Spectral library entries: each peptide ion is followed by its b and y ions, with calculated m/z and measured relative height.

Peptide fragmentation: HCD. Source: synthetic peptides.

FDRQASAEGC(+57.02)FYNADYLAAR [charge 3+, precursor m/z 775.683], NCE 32
175.119  14 "y1"
246.156  7 "y2"
263.103  2 "b2"
317.193  15 "y3"
430.277  12 "y4"
453.209  2 "b8++"
481.720  3 "b9++"
547.262  2 "b4"
593.341  29 "y5"
618.299  10 "b5"
635.269  3 "b11++"
705.331  8 "b6"
708.367  31 "y6"
776.369  100 "b7"
779.405  37 "y7"
809.341  2 "b14++"
893.448  53 "y8"
905.411  22 "b8"
962.433  20 "b9"
1056.511  27 "y9"
1122.463  20 "b10"
1203.579  11 "y10"
1269.532  13 "b11"

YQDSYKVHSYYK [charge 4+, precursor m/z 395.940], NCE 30
147.113  86 "y1"
280.639  2 "y4++"
292.129  19 "b2"
310.176  83 "y2"
349.169  55 "y5++"
363.191  5 "y8+++"
392.201  43 "y9+++"
398.703  21 "y6++"
430.544  26 "y10+++"
462.751  71 "y7++"
473.239  36 "y3"
494.188  5 "b4"
544.282  50 "y8++"
560.271  100 "y4"
587.798  40 "y9++"
636.288  17 "b10++"
645.312  26 "y10++"
697.330  60 "y5"
796.399  43 "y6"
924.494  10 "y7"

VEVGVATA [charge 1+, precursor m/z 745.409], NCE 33
191.103  15 "y2"
229.118  82 "b2"
262.140  10 "y3"
328.187  19 "b3"
361.208  1 "y4"
385.208  100 "b4"
418.230  2 "y5"
484.277  18 "b5"
517.298  5 "y6"
555.314  8 "b6"
656.361  2 "b7"

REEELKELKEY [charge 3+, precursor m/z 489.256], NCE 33
182.081  66 "y1"
286.151  5 "b2"
311.124  2 "y2"
393.211  2 "b6++"
405.224  7 "y6++"
415.194  22 "b3"
439.219  13 "y3"
457.733  20 "b7++"
461.766  6 "y7++"
514.275  17 "b8++"
544.236  100 "b4"
552.303  10 "y4"
578.322  17 "b9++"
642.843  13 "b10++"
657.320  51 "b5"
681.345  12 "y5"
785.415  15 "b6"
809.440  9 "y6"
914.458  14 "b7"
1027.542  9 "b8"

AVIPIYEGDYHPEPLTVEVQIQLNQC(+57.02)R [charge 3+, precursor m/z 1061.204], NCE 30
171.113  100 "b2"
175.119  23 "y1"
284.197  17 "b3"
335.150  9 "y2"
381.250  8 "b4"
463.208  21 "y3"
530.272  6 "y8++"
577.251  49 "y4"
690.335  53 "y5"
818.394  98 "y6"
931.478  72 "y7"
962.501  8 "y16++"
1031.031  9 "y17++"
1059.536  74 "y8"
1062.038  30 "b19++"
1112.563  8 "y18++"
1158.605  40 "y9"
1198.587  17 "y20++"
1287.647  40 "y10"
1344.640  38 "y22++"
1386.716  8 "y11"
1449.708  96 "y24++"
1487.763  11 "y12"
1697.900  21 "y14"
1923.996  11 "y16"

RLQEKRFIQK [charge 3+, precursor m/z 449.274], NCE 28
147.113  20 "y1"
199.629  1 "b3++"
270.192  3 "b2"
275.171  2 "y2"
398.251  4 "b3"
406.248  5 "b6++"
410.264  36 "y6++"
479.783  7 "b7++"
527.294  29 "b4"
536.325  28 "b8++"
595.356  2 "y9++"
600.354  100 "b9++"
691.425  2 "y5"